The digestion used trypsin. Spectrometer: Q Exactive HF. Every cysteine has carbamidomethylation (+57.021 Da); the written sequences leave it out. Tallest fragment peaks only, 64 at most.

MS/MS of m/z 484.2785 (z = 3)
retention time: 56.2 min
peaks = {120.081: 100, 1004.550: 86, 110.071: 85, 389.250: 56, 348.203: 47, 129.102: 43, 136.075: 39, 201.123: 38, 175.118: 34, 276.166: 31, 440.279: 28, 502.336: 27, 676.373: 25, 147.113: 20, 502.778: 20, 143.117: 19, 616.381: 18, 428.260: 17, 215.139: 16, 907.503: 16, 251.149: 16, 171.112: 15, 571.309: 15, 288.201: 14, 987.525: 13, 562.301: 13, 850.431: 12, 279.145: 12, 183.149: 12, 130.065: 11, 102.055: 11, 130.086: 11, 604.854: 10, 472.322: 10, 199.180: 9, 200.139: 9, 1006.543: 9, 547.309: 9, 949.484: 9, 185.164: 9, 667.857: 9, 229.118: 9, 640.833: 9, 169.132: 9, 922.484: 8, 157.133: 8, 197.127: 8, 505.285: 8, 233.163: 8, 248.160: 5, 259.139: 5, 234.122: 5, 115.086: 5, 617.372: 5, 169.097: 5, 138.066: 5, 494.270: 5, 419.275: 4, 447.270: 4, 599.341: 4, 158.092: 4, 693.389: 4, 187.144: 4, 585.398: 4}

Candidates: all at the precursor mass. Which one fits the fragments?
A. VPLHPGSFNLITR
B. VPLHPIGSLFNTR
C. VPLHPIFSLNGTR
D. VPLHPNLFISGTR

Candidate A, VPLHPGSFNLITR.

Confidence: 0.99
Ion assignments:
imm(F): 120.081
y9: 1004.550
imm(H): 110.071
y3: 389.250
int. PLH: 348.203
y1: 175.118
y2: 276.166
y4: 502.336
y12^2: 676.373
y9^2: 502.778
y5: 616.381
int. IT: 215.139
y8: 907.503
int. LH: 251.149
y10^2: 571.309
y9-NH3: 987.525
y10-H2O^2: 562.301
b9: 949.484
y12-NH3^2: 667.857
a2: 169.132
b2: 197.127
y2-NH3: 259.139
y9-NH3^2: 494.270
a4: 419.275
b4: 447.270
y5-NH3: 599.341
y1-NH3: 158.092
int. IT-CO: 187.144